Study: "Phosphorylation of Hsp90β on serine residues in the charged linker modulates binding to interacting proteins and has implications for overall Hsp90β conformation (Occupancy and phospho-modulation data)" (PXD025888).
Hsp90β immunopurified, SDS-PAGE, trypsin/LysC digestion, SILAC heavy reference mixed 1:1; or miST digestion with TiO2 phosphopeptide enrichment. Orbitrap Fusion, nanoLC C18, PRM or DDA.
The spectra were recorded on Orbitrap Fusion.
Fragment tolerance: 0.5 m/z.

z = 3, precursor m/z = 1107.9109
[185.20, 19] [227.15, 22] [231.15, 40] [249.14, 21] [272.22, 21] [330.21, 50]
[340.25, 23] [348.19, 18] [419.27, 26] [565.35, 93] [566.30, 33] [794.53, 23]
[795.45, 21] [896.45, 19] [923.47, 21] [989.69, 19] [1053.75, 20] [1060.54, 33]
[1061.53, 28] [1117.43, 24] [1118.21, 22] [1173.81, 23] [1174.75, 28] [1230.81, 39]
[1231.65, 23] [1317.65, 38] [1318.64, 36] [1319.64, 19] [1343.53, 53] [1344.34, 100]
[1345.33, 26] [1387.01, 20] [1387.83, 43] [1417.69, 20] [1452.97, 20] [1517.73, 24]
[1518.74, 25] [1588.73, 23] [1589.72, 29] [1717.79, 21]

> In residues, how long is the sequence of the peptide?
Its length is 30 residues.

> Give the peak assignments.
{"185.20": "y1", "231.15": "b2-H2O", "249.14": "b2", "330.21": "b3-H2O", "348.19": "b3", "419.27": "b4", "565.35": "y5", "566.30": "y5 iso1", "794.53": "y7", "923.47": "y8", "1060.54": "y9", "1061.53": "y9 iso1", "1117.43": "y20++", "1173.81": "y21++ or y10", "1317.65": "y12", "1318.64": "y12 iso1", "1343.53": "y24++", "1387.01": "y25++", "1517.73": "y14", "1518.74": "y14 iso1", "1588.73": "y15 or b14-NH3"}

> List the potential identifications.
1) FTVAMSPELIQQFLQATVSGLHETQPPSVR[Label:13C(6)15N(4)] | firm

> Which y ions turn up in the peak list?
y1, y5, y7, y8, y9, y12, y14, y20, y24 and y25.